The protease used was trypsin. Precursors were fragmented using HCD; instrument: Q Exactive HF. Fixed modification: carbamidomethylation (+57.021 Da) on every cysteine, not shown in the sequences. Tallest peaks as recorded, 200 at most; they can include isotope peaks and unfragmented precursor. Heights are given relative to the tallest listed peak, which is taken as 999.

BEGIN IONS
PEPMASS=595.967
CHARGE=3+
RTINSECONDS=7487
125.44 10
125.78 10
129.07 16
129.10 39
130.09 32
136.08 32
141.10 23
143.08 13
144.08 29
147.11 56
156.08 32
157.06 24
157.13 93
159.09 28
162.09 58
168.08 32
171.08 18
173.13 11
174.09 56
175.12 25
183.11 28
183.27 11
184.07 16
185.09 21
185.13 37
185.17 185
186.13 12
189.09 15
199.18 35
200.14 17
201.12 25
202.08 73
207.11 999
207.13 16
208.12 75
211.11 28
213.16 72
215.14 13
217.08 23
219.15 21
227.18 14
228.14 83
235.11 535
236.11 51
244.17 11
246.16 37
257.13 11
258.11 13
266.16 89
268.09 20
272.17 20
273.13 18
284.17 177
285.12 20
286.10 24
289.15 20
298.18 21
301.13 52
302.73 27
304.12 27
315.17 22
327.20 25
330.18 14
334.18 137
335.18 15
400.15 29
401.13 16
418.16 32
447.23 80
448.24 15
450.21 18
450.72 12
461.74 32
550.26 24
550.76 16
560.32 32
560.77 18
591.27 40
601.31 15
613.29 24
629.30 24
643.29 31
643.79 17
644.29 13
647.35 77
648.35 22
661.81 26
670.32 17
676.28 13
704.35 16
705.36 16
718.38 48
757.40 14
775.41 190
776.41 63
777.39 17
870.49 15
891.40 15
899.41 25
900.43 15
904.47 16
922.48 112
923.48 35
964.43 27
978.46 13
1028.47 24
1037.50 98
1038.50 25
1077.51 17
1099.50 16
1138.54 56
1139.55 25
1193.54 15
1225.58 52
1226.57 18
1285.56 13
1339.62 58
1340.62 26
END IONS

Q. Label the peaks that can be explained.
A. 147.11 (y1 +K); 284.17 (y2 +H); 447.23 (y3 +Y); 560.32 (y4 +L); 647.35 (y5 +S); 718.38 (y6 +A); 775.41 (y7 +G); 922.48 (y8 +F); 461.74 (y8(2+)); 1037.50 (y9 +D); 1225.58 (y11 +ST); 613.29 (y11(2+)); 1339.62 (y12 +N); 670.32 (y12(2+)); 235.11 (b2 +SF); 334.18 (b3 +V); 129.10 (y1-H2O); 130.09 (y1-NH3); 266.16 (y2-H2O); 757.40 (y7-H2O); 904.47 (y8-H2O); 560.77 (y10-H2O(2+)); 207.11 (a2); 129.07 (GA internal); 171.08 (ST-H2O internal); 173.13 (SL-CO internal); 174.09 (NS-CO internal); 183.11 (SL-H2O internal); 184.07 (NS-H2O internal); 185.17 (VI-CO internal); 189.09 (ST internal); 200.14 (IN-CO internal); 201.12 (SL internal); 202.08 (NS internal); 213.16 (VI internal); 217.08 (TD internal); 228.14 (IN internal); 273.13 (YH-CO internal); 286.10 (STD-H2O internal); 301.13 (YH internal); 304.12 (STD internal); 315.17 (INS internal); 327.20 (VIN internal); 418.16 (NSTD internal); 136.08 (Y immonium); 208.12 (a2 M+1); 236.11 (b2 M+1); 335.18 (b3 M+1); 448.24 (y3 M+1); 648.35 (y5 M+1); 776.41 (y7 M+1); 923.48 (y8 M+1); 1038.50 (y9 M+1)

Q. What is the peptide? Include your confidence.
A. SFVINSTDFGASLYHK, probability 99%

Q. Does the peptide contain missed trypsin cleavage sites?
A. No site was missed.